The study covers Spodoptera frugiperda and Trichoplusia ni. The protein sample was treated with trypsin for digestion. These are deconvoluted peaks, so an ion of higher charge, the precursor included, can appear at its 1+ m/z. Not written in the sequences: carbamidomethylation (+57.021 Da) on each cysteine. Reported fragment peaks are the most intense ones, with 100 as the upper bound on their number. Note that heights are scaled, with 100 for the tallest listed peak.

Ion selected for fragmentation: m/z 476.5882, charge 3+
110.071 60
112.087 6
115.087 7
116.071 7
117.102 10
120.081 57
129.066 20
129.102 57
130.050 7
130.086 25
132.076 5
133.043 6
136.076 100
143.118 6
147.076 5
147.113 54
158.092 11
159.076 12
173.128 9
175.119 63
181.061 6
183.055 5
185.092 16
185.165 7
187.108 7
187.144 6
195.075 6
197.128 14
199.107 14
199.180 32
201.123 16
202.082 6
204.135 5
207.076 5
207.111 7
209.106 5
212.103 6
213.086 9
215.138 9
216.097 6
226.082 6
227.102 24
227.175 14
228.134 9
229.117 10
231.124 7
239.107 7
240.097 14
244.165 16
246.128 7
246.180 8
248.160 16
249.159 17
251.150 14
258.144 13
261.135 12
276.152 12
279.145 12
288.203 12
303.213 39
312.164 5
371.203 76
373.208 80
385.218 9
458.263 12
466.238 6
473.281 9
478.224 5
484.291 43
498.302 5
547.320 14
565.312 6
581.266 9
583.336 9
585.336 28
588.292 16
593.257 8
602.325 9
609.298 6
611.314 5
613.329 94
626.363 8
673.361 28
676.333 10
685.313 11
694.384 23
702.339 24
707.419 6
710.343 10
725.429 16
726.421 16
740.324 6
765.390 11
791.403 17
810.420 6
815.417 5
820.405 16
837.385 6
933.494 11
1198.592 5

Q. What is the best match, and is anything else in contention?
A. RVDIEINSQPEK (high, 99%)

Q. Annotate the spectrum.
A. 613.329 b5, 373.208 y3, 371.203 b3, 120.081 b2-NH3++, 129.102 y1-H2O, 147.113 y1, 484.291 b4, 585.336 a5, 130.086 y1-NH3, 702.339 y6, 588.292 y5, 258.144 y2-H2O, 276.152 y2, 685.313 y6-NH3, 187.108 y3++, 112.087 imm(R-NH3), 815.417 y7

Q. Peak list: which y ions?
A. y1, y2, y3, y5, y6 and y7.

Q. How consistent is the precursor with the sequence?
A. m/z (calc) = 476.5878; error = +0.8 ppm.